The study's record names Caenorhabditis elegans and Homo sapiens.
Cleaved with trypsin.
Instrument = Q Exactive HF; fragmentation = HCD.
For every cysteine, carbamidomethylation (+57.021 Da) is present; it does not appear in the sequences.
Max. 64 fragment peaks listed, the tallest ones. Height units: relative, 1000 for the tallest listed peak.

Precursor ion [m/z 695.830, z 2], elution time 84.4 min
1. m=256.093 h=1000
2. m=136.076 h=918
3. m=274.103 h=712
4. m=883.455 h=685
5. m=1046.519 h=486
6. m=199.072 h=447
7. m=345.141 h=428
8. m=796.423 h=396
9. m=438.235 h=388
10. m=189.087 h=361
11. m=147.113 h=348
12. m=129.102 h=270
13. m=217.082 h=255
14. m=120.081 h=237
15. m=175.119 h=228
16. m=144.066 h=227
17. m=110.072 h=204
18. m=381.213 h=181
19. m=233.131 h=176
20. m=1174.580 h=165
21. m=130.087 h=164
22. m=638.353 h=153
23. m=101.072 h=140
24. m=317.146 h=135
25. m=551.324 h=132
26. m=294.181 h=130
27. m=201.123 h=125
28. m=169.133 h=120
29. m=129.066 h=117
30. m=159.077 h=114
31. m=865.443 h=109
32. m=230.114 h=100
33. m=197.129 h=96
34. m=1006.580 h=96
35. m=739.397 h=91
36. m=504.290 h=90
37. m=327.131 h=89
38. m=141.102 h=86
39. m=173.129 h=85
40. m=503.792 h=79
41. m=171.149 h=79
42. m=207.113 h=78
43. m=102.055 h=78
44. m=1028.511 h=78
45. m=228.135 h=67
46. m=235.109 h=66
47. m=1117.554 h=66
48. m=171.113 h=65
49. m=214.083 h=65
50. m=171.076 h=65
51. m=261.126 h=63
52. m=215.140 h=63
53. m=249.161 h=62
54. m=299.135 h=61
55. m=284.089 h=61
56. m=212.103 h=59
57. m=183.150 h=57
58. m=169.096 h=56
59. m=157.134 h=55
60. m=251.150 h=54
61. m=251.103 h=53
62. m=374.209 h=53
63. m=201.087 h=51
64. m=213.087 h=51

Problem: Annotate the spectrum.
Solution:
- internal GA-CO, 101.072
- immonium F, 120.081
- internal GA, 129.066
- y1-H2O, 129.102
- y1-NH3, 130.087
- immonium Y, 136.076
- y1, 147.113
- internal TG, 159.077
- internal LG, 171.113
- internal SL-CO, 173.129
- a2, 189.087
- b2-H2O, 199.072
- internal SL, 201.123
- internal AY-CO, 207.113
- internal TGA-H2O, 212.103
- b2, 217.082
- internal TGA, 230.114
- internal AY, 235.109
- internal YS, 251.103
- b3-H2O, 256.093
- b3, 274.103
- y2, 294.181
- a4, 317.146
- b4-H2O, 327.131
- b4, 345.141
- y3, 381.213
- y4, 438.235
- y5, 551.324
- y6, 638.353
- y7, 739.397
- y8, 796.423
- y9-H2O, 865.443
- y9, 883.455
- y10-H2O, 1028.511
- y10, 1046.519
- y11, 1117.554
- y12, 1174.580

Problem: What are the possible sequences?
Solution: DTGAYSGTSLGSFK (almost certain)

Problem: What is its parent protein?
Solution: Glucosidase 2 subunit beta (CELE_ZK1307.8, G5EC87, Caenorhabditis elegans), residues 420 to 433.

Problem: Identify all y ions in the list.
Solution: y1, y2, y3, y4, y5, y6, y7, y8, y9, y10, y11 and y12.

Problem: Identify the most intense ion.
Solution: The ion at m/z 256.093 is b3-H2O, corresponding to the first 3 residues (DTG), charge 1+ after loss of water.